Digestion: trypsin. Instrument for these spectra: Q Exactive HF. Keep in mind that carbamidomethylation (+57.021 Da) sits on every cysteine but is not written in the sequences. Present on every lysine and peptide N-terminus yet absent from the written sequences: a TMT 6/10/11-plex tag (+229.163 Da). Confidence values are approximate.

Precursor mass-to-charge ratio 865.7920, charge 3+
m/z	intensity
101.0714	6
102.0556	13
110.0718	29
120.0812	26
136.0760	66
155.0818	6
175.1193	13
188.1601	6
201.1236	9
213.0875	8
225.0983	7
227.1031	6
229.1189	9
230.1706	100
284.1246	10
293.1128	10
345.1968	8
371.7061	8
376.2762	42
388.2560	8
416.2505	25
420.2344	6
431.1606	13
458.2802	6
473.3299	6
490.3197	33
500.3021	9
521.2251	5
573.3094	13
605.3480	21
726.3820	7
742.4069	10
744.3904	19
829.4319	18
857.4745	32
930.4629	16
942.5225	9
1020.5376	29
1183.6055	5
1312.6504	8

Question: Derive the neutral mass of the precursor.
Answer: Applying (m/z − 1.00728) × 3 yields 2594.354 Da.

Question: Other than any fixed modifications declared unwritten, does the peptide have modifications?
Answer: Nope.

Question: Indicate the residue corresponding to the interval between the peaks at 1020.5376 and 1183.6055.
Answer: Gap 163.0679: tyrosine (Y), residue mass 163.0633.

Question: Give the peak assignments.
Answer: y1 (376.2762); y2 (490.3197); y3 (605.3480); y4 (742.4069); y4++ (371.7061); y5 (829.4319); y6 (942.5225); b1 (416.2505); b5 (744.3904); b6 (857.4745); b7 (1020.5376); b8 (1183.6055); b9 (1312.6504); b5-H2O (726.3820); a1 (388.2560); int. PG (155.0818); int. SL (201.1236); int. SH (225.0983); int. EV (229.1189); int. YE (293.1128); int. YEVE (521.2251); immonium E (102.0556); immonium H (110.0718); immonium Y (136.0760); whole tag (230.1706)

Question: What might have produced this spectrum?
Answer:
#1 WPGSSLYYEVEILSHDNK	confident

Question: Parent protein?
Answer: Delta(14)-sterol reductase LBR (Lbr, Q3U9G9), residues 16 to 33.

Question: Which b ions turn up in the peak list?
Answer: b1, b5, b6, b7, b8 and b9.

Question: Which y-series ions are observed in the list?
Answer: y1, y2, y3, y4, y5 and y6.